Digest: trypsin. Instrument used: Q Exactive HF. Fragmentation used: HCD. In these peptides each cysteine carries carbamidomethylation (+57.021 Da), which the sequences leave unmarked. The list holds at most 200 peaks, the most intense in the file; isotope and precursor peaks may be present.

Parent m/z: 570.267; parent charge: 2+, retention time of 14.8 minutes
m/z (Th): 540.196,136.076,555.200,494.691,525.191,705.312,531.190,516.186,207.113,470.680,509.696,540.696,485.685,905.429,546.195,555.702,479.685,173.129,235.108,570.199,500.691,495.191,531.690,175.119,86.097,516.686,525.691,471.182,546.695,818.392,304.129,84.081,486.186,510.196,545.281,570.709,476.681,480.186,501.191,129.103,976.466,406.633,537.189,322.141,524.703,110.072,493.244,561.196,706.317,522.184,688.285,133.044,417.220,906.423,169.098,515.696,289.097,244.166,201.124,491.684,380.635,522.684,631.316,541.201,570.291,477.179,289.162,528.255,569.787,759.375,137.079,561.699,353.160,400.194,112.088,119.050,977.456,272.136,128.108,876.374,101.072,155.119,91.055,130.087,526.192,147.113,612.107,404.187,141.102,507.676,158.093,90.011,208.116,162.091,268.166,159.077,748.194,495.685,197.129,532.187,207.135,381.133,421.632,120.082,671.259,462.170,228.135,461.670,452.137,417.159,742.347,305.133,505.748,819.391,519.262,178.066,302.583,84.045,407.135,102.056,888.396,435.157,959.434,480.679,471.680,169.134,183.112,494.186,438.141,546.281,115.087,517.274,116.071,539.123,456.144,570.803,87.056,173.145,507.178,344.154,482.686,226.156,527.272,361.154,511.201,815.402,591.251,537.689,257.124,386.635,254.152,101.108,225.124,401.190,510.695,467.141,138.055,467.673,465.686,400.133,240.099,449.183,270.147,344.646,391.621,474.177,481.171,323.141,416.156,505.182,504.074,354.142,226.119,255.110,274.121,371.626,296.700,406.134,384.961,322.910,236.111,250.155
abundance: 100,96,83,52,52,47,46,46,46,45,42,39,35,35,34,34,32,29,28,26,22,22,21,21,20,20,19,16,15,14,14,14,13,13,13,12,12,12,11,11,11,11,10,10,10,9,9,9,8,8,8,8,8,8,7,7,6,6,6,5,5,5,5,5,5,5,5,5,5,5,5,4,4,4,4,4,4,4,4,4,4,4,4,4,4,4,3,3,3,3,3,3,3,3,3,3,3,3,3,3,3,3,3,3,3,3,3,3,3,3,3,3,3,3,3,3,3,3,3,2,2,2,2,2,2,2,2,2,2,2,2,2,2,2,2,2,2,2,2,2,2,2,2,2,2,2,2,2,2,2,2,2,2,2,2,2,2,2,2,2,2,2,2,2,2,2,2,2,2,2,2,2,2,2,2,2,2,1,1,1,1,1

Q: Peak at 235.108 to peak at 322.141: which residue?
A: A difference of 87.033 is observed; it matches serine (S), residue mass 87.032.

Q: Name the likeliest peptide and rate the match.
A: {"YASICQQNR": 0.99}

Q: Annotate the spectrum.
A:
84.045: imm Q-NH3
86.097: imm L/I
87.056: imm N
101.072: imm Q
112.088: imm R-NH3
133.044: imm C(cam)
136.076: imm Y
137.079: imm Y isotope
158.093: y(1)-NH3
175.119: y(1)
207.113: a(2)
208.116: a(2) isotope
235.108: b(2)
236.111: b(2) isotope
272.136: y(2)-NH3
289.162: y(2)
304.129: b(3)-H2O
305.133: b(3)-H2O isotope
322.141: b(3)
344.646: y(5)-NH3++
353.160: y(5)++
361.154: SIC internal
400.194: y(3)-NH3
401.190: y(6)-NH3++
417.159: CQQ internal
417.220: y(3)
527.272: y(4)-H2O
528.255: y(4)-NH3
545.281: y(4)
546.281: y(4) isotope
688.285: y(5)-NH3
705.312: y(5)
706.317: y(5) isotope
818.392: y(6)
819.391: y(6) isotope
888.396: y(7)-NH3
905.429: y(7)
959.434: y(8)-NH3
976.466: y(8)

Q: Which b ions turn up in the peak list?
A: b2 and b3.

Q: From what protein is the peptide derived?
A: Fructose-bisphosphate aldolase (FBPA, Q7KQL9), residues 181 to 189.

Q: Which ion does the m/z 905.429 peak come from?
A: The ion observed at m/z 905.429 is y(7). It represents the last 7 residues (SICQQNR), charge 1+.